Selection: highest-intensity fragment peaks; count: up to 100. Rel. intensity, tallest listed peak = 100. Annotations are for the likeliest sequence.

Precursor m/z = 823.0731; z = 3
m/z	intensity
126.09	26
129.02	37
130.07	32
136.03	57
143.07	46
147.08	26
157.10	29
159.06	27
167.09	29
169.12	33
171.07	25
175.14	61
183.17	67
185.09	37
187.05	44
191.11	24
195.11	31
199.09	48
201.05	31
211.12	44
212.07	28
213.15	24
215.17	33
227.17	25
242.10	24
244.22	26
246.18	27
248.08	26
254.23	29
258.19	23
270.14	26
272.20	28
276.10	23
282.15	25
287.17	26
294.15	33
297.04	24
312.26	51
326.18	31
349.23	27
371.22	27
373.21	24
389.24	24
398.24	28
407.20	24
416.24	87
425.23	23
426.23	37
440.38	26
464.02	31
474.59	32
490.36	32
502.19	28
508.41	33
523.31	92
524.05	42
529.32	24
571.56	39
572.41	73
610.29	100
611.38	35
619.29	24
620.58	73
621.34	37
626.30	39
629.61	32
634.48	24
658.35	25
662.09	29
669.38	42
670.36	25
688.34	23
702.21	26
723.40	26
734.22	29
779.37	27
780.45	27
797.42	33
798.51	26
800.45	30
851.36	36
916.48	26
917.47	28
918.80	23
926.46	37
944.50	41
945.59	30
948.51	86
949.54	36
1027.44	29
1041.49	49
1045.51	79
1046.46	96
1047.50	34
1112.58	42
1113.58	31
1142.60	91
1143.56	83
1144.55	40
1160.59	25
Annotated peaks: 610.29 y5, 1046.46 y9, 948.51 y9-H3PO4, 1045.51 y10-H3PO4, 183.17 a2, 175.14 y1, 211.12 b2, 669.38 y12^2, 944.50 b9, 926.46 b9-H2O, 949.54 y9-H3PO4+i, 611.38 y5+i, 1047.50 y9+i, 797.42 b8, 945.59 b9+i, 157.10 y1-H2O, 916.48 a9, 389.24 y6^2, 407.20 b4-H2O, 425.23 b4
Candidate: IPITPTSSFVSPPPPTAS(ph)PHSNR, 90%; or IPITPTSSFVSPPPPT(ph)ASPHSNR, 5%
Elemental formula: C107H168N29O36P; Theoretical neutral mass: 2466.1944 Da; Precursor error: +1.2 ppm; Protein: Interferon regulatory factor 2-binding protein 2 (Irf2bp2, E9Q1P8); Species: Mus musculus; Observed mass: 2466.197 Da; Order not shown by the fragments: I1-P2, I3-T4, P5-S8, V10-S11, P15-A17, P19-N22

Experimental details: Organism: Mus musculus. Mass spectrometer: Orbitrap Fusion Lumos. Expect fragment mass errors of up to 0.5 m/z.